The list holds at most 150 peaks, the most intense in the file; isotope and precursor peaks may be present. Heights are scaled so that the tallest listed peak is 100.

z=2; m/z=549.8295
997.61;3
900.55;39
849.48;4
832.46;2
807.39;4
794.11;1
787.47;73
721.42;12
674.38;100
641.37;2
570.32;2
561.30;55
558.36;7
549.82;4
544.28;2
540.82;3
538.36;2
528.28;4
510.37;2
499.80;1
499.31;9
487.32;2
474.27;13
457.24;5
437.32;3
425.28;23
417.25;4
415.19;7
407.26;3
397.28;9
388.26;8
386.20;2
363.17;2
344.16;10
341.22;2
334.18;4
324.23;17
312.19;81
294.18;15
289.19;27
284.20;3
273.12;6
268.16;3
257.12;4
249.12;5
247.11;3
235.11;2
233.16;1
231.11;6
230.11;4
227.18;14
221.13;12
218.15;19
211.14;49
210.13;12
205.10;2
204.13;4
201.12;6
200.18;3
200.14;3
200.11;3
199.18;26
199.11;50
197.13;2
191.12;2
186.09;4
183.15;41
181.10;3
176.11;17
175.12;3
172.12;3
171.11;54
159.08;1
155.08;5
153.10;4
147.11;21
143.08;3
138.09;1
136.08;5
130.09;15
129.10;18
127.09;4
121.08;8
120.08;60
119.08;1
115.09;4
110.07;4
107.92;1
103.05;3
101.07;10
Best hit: TPLIISGQAAK
Est. probability: 99%
Modified residues: none | Formula: C49H87N13O15 | Theoretical neutral mass: 1097.6445 Da | Precursor mass error: -0.0 ppm | Share of listed intensity explained: 77% | Protein's organism: Bacillus subtilis | Neutral mass: 1097.644 Da | Order not fixed by the main ion series: none
Assigned peaks: y1 at 147.11, y2 at 218.15, y3 at 289.19, y4 at 417.25, y5 at 474.27, y6 at 561.30, y7 at 674.38, y8 at 787.47, y9 at 900.55, y10 at 997.61, y10++ at 499.31, b2 at 199.11, b3 at 312.19, b4 at 425.28, b5 at 538.36, y1-H2O at 129.10, y1-NH3 at 130.09, y2-H2O at 200.14, y2-NH3 at 201.12, y5-NH3 at 457.24, y6-NH3 at 544.28, b2-H2O at 181.10, b3-H2O at 294.18, b4-H2O at 407.26, a2 at 171.11, a3 at 284.20, a4 at 397.28, precursor-H2O++ at 540.82, int(AA-CO) at 115.09, int(AA) at 143.08, int(PL-CO) at 183.15, int(LI-CO) at 199.18, int(PL) at 211.14, int(LI) at 227.18, int(GQA) at 257.12, int(SGQ) at 273.12, int(PLI) at 324.23, int(SGQA) at 344.16, int(PLII) at 437.32, imm. Q at 101.07, a2 isotope at 172.12, b2 isotope at 200.11, int(LI-CO) isotope at 200.18

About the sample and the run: Sample source (organism): Bacillus subtilis subsp. subtilis str. 168. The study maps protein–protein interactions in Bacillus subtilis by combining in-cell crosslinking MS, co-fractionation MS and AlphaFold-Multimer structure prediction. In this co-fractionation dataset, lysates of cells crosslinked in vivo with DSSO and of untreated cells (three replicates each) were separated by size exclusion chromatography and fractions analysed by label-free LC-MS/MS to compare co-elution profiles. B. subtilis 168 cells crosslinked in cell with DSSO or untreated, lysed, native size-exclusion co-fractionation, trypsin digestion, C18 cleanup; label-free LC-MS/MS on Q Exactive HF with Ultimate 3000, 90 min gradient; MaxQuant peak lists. Digest: trypsin.